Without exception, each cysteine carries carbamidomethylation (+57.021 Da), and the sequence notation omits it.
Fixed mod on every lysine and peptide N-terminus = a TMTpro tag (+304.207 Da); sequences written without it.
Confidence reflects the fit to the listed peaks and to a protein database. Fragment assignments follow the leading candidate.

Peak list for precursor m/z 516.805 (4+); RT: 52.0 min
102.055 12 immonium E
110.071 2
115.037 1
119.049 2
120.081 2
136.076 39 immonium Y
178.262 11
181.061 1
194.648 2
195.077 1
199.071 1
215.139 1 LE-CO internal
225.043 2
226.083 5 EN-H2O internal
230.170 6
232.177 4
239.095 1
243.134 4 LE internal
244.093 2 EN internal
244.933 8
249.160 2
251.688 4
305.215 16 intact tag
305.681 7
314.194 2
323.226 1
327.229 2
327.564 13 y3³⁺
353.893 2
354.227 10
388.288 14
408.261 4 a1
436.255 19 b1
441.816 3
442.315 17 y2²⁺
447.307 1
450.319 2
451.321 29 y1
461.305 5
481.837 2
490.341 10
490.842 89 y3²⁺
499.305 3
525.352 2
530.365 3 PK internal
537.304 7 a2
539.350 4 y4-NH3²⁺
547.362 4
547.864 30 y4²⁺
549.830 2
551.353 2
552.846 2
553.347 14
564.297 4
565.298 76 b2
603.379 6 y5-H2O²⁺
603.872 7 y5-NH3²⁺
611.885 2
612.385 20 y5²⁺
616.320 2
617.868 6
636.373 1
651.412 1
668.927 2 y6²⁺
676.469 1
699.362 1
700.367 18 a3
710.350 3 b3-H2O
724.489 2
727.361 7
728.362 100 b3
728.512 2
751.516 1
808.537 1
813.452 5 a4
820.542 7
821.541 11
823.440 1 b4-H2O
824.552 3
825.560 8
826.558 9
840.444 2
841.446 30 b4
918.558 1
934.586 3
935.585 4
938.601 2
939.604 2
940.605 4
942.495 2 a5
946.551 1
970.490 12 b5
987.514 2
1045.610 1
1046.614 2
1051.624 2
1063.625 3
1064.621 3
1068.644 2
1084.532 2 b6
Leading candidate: MEYLENPKK (0.99)
PTMs: only the fixed ones
Share of listed intensity explained: 70%
Bond coverage: 8 of 8
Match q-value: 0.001
Observed mass: 2063.191 Da
Specificity: one end was not made by the enzyme
Stretches of unproven order: none

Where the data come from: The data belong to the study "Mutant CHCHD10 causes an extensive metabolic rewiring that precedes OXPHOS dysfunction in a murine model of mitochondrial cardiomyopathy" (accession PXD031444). Origin (species): Mus musculus. The digesting enzyme was trypsin. For these measurements the instrument was Orbitrap Fusion Lumos and fragmentation was done by HCD.